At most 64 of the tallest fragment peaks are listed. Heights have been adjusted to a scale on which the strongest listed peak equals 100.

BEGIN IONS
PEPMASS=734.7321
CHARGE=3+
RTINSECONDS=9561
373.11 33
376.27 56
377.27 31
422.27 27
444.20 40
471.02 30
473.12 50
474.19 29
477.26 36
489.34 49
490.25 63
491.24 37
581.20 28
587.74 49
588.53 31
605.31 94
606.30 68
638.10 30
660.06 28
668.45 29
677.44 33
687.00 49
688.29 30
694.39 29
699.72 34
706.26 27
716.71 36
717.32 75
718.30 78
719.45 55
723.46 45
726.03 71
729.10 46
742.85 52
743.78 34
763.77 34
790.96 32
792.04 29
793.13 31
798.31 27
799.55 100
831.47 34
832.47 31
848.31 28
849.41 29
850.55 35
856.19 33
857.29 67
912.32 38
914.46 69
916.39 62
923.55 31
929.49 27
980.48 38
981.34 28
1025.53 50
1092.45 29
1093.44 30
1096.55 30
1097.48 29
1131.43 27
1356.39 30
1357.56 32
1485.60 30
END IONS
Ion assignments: y1 +K[TMT6plex] at 376.27 | y2 +L at 489.34 | b11²⁺ at 687.00 | b12 +L at 1485.60 | b14²⁺ +DI at 857.29 | b15²⁺ +L at 914.46 | b14-H2O²⁺ at 848.31 | y4 or b6 at 717.32 | precursor-H2O³⁺ at 729.10
Match: EEDLDDSPK[TMT6plex]GGLDILK[TMT6plex]
P(correct): 60%
Measured neutral mass: 2201.174 Da

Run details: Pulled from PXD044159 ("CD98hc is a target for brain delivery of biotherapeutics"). Sampled organism(s): Homo sapiens. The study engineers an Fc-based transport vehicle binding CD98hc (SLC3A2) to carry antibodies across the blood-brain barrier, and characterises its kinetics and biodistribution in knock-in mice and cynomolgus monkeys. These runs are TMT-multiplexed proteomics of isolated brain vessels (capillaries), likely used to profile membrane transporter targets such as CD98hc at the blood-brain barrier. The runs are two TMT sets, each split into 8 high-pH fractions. Digestion of the proteins employed trypsin. The mass spectrometer used was Orbitrap Fusion, with CID as the fragmentation method. MS2 resolution: low (0.5 m/z tolerance).